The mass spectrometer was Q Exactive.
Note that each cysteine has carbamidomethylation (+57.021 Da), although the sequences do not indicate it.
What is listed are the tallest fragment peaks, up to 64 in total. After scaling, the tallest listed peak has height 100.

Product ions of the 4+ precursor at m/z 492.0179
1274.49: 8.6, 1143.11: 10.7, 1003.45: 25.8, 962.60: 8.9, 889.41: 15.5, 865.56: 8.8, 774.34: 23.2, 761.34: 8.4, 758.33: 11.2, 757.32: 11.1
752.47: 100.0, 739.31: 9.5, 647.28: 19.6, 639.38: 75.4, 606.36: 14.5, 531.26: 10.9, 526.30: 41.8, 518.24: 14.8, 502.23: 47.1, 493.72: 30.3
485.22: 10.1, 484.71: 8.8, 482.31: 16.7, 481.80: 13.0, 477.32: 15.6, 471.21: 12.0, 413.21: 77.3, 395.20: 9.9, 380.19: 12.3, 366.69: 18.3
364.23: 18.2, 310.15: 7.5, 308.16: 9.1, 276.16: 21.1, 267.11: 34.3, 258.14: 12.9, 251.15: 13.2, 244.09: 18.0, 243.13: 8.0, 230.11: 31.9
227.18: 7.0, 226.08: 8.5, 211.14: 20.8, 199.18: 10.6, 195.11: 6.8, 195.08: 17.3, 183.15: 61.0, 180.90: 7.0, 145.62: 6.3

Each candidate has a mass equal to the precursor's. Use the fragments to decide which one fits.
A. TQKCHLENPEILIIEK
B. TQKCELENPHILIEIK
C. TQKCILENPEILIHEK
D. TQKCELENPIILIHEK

(D)

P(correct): 99%
Annotated peaks: 752.47 -> y6 | 413.21 -> y3 | 639.38 -> y5 | 183.15 -> int PI-CO | 502.23 -> b8++ | 526.30 -> y4 | 267.11 -> int HE | 230.11 -> b2 | 493.72 -> b8-NH3++ | 1003.45 -> b8 | 276.16 -> y2 | 211.14 -> int PI | 647.28 -> b5 | 364.23 -> int LIH | 244.09 -> int EN | 477.32 -> int ILIH | 889.41 -> b7 | 518.24 -> b4 | 251.15 -> int IH | 481.80 -> y8++ | 258.14 -> y2-H2O | 380.19 -> int IHE | 531.26 -> int KCEL | 199.18 -> int II-CO | 395.20 -> y3-H2O | 962.60 -> y8 | 865.56 -> y7 | 226.08 -> int EN-H2O | 243.13 -> int EL | 227.18 -> int II